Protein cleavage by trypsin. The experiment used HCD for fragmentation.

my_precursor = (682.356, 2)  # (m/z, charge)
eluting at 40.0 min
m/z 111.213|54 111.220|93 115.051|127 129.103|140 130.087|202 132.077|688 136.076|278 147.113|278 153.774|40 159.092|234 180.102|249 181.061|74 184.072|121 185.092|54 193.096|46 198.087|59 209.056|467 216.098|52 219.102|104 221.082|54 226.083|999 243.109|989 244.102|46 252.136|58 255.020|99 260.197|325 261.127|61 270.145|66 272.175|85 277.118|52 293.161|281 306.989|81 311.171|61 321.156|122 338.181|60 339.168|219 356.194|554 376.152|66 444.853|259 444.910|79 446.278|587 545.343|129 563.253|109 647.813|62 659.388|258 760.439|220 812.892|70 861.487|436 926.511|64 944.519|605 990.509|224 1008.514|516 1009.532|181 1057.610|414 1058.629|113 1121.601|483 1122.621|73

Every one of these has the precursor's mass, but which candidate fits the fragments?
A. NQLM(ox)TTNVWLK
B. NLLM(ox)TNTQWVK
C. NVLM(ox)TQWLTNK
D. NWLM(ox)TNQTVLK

A, which is NQLM(ox)TTNVWLK.

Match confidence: almost certain, 99%
Ions assigned:
147.113 → y1
260.197 → y2
446.278 → y3
545.343 → y4
659.388 → y5
760.439 → y6
861.487 → y7
1008.514 → y8
1121.601 → y9
243.109 → b2
356.194 → b3
129.103 → y1-H2O
130.087 → y1-NH3
944.519 → y8-CH4SO
990.509 → y8-H2O
1057.610 → y9-CH4SO
226.083 → b2-NH3
338.181 → b3-H2O
339.168 → b3-NH3
198.087 → internal TN-H2O
216.098 → internal TN
261.127 → internal LM(ox)
159.092 → imm. W